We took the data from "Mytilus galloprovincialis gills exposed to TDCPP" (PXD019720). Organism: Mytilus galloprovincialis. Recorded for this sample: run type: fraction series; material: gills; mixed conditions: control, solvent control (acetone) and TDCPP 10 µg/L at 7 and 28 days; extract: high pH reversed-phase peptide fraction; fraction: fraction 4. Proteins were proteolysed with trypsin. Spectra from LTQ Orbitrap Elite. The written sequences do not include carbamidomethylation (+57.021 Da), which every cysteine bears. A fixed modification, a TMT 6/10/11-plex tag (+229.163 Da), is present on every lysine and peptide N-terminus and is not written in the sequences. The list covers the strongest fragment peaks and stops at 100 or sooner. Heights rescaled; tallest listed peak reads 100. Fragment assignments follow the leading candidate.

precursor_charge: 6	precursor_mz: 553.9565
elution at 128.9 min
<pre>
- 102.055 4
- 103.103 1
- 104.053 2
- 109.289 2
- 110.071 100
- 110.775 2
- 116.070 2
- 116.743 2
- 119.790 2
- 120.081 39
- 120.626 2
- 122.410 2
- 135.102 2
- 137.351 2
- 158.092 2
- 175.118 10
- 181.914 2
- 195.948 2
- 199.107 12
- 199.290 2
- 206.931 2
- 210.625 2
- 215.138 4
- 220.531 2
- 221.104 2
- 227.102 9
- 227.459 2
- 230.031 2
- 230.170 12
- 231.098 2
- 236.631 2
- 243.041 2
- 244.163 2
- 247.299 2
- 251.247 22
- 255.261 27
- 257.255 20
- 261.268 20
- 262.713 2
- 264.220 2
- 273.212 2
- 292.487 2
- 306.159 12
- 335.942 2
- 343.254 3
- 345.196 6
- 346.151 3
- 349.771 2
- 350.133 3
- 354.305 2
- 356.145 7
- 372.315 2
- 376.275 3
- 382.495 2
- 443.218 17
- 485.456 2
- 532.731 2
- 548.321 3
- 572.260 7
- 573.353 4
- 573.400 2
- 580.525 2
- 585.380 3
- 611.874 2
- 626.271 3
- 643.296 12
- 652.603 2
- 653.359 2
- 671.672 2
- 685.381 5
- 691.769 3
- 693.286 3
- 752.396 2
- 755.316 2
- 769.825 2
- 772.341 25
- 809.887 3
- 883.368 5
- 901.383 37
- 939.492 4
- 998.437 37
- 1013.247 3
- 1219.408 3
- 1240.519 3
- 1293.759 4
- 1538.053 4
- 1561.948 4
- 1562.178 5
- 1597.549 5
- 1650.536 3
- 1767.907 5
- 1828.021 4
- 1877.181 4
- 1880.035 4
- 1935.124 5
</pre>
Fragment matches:
102.055 → immonium E
104.053 → immonium M
110.071 → immonium H
120.081 → immonium F
158.092 → y1-NH3
175.118 → y1
199.107 → int PE-CO
227.102 → int PE
230.170 → whole tag
231.098 → int TE
306.159 → y2
345.196 → b1
350.133 → int FSD
356.145 → int PEE
443.218 → y3
572.260 → y4
626.271 → y5-NH3
643.296 → y5
693.286 → int PEEAEH
755.316 → y6-NH3
772.341 → y6
883.368 → y7-H2O
901.383 → y7
998.437 → y8
Candidate peptides:
1. DGKLDKTEFSDFLHPEEAEHMR	0.90
Mods: only the fixed ones; Elemental formula: C138[13C]12H231N34[15N]3O45S; Mass error: -0.2 ppm; Explained intensity: 58%; Bond coverage: 9 of 21; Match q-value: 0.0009; From protein: Reticulocalbin-3 (MGAL_10B092212B, A0A8B6GTW9); Location: 200-221; Order not shown by the fragments: G2-H14